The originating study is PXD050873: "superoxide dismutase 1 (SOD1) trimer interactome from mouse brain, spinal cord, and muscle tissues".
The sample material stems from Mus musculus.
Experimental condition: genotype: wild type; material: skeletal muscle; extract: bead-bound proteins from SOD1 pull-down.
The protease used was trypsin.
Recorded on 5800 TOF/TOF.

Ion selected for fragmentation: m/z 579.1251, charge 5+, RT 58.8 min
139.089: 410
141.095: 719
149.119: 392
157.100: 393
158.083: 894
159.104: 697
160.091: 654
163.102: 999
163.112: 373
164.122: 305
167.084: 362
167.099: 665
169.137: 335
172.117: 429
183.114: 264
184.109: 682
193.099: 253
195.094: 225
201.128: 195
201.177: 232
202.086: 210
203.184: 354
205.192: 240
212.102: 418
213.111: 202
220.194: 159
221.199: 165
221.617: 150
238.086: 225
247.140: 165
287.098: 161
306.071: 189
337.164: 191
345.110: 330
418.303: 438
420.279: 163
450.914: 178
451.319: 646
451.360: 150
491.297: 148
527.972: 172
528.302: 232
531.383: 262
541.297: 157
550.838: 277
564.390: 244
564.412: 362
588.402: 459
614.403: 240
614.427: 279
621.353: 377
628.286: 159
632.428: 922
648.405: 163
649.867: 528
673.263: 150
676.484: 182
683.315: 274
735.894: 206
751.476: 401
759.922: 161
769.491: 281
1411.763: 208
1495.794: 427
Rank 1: [iTRAQ8plex]-IITHPNFNGNTLDNDIMLIK[iTRAQ8plex]
Assignment confidence: 90%
Molecular formula: C115[13C]14H211N33[15N]2O37S
Precursor error: +1.9 ppm
Explained intensity: 23%
Organism: Sus scrofa
Observed mass: 2890.589 Da
Order taken from the database: P5-N8, N10-L18
Peak assignments: 418.303: b1, 451.319: y1, 531.383: b2, 564.412: y2, 614.427: b3-H2O, 621.353: b8++, 632.428: b3, 649.867: b9++, 751.476: b4-H2O, 769.491: b4, 1495.794: b11-H2O